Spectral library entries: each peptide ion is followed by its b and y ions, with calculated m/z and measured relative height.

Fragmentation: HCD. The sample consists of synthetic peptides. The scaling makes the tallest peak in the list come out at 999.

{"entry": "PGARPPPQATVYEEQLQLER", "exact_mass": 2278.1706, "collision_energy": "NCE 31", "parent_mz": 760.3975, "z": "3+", "mzs": [155.081,175.119,191.614,209.126,226.119,240.140,288.666,304.162,337.193,382.220,401.222,417.246,487.264,522.770,536.799,545.304,576.325,618.330,658.388,673.378,682.852,704.359,739.878,747.373,786.447,801.437,803.907,811.402,867.944,900.960,915.489,931.973,949.486,973.521,988.515,1027.537,1044.532,1072.590,1091.566,1207.595,1235.653,1306.664,1364.696,1407.711,1478.749], "intensities": [101,999,45,30,106,51,64,161,67,292,535,84,321,9,66,255,16,57,210,6,8,6,14,84,153,105,10,80,20,136,314,26,42,132,14,128,372,105,8,509,18,81,22,62,4], "ion": ["b2","y1","b4(2+)","y3(2+)","b3","b5(2+)","b6(2+)","y2","b7(2+)","b4","b8(2+)","y3","b10(2+)","y8(2+)","b11(2+)","y4","b6","b12(2+)","y5","b7","b13(2+)","y11(2+)","y12(2+)","b14(2+)","y6","b8","y13(2+)","b15(2+)","b16(2+)","y15(2+)","y7","b17(2+)","y16(2+)","b10","b18(2+)","y17(2+)","y8","b11","y19(2+)","y9","b12","y10","b13","y11","y12"]}

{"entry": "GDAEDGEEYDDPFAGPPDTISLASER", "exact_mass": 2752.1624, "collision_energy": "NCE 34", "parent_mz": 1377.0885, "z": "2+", "mzs": [175.119,391.194,462.231,488.162,662.347,876.479,1088.558,1185.611,1242.632,1313.670,1557.791], "intensities": [318,202,281,146,405,319,316,653,999,276,430], "ion": ["y1","y3","y4","b5","y6","y8","y10","y11","y12","y13","y15"]}

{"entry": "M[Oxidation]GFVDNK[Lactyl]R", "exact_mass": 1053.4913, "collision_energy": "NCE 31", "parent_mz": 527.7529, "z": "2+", "mzs": [175.119,205.064,302.656,352.133,352.190,375.235,425.725,451.201,454.235,489.278,604.305,680.271,703.373,850.442,907.463], "intensities": [260,493,6,648,28,58,19,31,16,377,898,3,999,355,318], "ion": ["y1","b2","y4(2+)","b3","y5(2+)","y2","y6(2+)","b4","y7(2+)","y3","y4","b6","y5","y6","y7"]}

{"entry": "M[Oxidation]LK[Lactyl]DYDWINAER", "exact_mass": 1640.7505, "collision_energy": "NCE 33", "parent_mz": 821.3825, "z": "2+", "mzs": [175.119,261.127,304.162,375.199,461.243,489.242,576.270,577.265,602.326,739.333,788.405,903.432,1066.495,1181.522,1381.638,1494.722], "intensities": [697,127,76,113,344,364,94,47,352,26,707,491,539,999,533,73], "ion": ["y1","b2","y2","y3","b3","y4","b4","b8(2+)","y5","b5","y6","y7","y8","y9","y10","y11"]}

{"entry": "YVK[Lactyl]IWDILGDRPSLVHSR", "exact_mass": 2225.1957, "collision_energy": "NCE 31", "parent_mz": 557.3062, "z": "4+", "mzs": [175.119,249.643,262.151,263.139,412.898,439.226,463.255,498.278,533.791,539.287,562.302,576.339,618.844,675.386,698.394,732.900,762.419,795.447,825.939,877.445,882.481], "intensities": [381,70,54,136,155,96,383,38,339,90,452,335,999,360,95,283,71,67,290,161,299], "ion": ["y1","y4(2+)","y2","b2","y11(3+)","b6(2+)","b3","y4","y9(2+)","b13(3+)","y10(2+)","b4","y11(2+)","y12(2+)","y6","y13(2+)","b5","y7","y14(2+)","b6","y15(2+)"]}

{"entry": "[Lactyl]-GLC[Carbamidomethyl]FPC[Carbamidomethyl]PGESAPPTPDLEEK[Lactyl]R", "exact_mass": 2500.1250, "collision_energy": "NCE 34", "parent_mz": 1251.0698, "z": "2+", "mzs": [175.119,243.134,375.235,504.278,633.320,746.404], "intensities": [634,189,740,935,759,999], "ion": ["y1","b2","y2","y3","y4","y5"]}

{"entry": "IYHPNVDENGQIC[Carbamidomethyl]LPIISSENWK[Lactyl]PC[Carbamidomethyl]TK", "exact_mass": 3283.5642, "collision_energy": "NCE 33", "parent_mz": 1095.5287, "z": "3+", "mzs": [147.113,248.160,414.214,420.206,541.749,570.259,625.309,634.289,724.378,839.405,968.447,1082.490,1139.512,1267.570,1308.589,1380.654], "intensities": [168,278,613,64,105,409,81,183,357,388,433,320,314,999,82,421], "ion": ["y1","y2","b3","b7(2+)","b9(2+)","b10(2+)","b5","b11(2+)","b6","b7","b8","b9","b10","b11","y10","b12"]}

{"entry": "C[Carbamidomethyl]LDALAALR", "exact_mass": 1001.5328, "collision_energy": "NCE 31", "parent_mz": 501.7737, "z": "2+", "mzs": [175.119,274.122,288.203,307.703,359.240,365.216,389.149,430.277,460.186,543.361,614.398,644.307,729.425,828.428,842.509], "intensities": [246,187,72,6,103,11,184,357,79,263,365,7,999,3,108], "ion": ["y1","b2","y2","y6(2+)","y3","y7(2+)","b3","y4","b4","y5","y6","b6","y7","b8","y8"]}

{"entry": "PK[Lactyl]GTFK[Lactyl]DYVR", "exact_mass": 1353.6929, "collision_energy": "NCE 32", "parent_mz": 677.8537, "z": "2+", "mzs": [175.119,274.187,298.176,302.160,355.198,376.701,402.219,437.251,456.245,459.732,529.269,541.264,552.278,603.314,629.327,752.394,803.430,899.462,918.457,1000.510,1057.531,1081.520,1180.589,1257.647], "intensities": [574,38,559,49,138,3,15,234,133,15,22,4,97,15,79,116,42,129,67,115,999,34,12,284], "ion": ["y1","y2","b2","b5(2+)","b3","y5(2+)","b6(2+)","y3","b4","b7(2+)","y8(2+)","b8(2+)","y4","b5","y9(2+)","y5","b6","y6","b7","y7","y8","b8","b9","y9"]}